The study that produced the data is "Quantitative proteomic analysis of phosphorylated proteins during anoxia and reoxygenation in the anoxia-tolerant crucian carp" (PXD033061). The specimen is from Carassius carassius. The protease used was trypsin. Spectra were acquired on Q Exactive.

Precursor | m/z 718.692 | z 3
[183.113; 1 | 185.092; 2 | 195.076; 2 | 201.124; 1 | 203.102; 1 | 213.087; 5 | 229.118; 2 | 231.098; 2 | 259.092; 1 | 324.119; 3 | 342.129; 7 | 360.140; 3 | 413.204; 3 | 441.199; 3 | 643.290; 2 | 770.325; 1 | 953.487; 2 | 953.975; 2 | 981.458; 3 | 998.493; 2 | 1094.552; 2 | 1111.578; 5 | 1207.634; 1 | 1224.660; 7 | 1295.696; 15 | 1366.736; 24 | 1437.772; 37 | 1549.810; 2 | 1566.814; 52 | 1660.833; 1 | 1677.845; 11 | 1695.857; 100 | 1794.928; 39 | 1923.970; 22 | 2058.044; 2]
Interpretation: ETEVEEAAAIIAQRPC(+57.02)NPR
Reliability: 0.99
Other possibilities: none
Calculated mass: 2153.0535 Da
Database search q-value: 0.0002
From protein: Drebrin (dbn1, A0A6P6IUM6)
Position in protein: 275-293
Residues the ladder does not order: E1-T2, A12-R19
Annotated peaks: 201.124 int. EV-CO, 203.102 a2+, 213.087 b2-H2O+, 229.118 int. EV, 231.098 b2+, 259.092 int. EE, 342.129 b3-H2O+, 360.140 b3+, 441.199 b4-H2O+, 770.325 b7-H2O+, 953.487 y17-H2O++, 953.975 y17-NH3++, 981.458 y8-NH3+, 998.493 y8+, 1094.552 y9-NH3+, 1111.578 y9+, 1207.634 y10-NH3+, 1224.660 y10+, 1295.696 y11+, 1366.736 y12+, 1437.772 y13+, 1566.814 y14+, 1677.845 y15-H2O+, 1695.857 y15+, 1794.928 y16+, 1923.970 y17+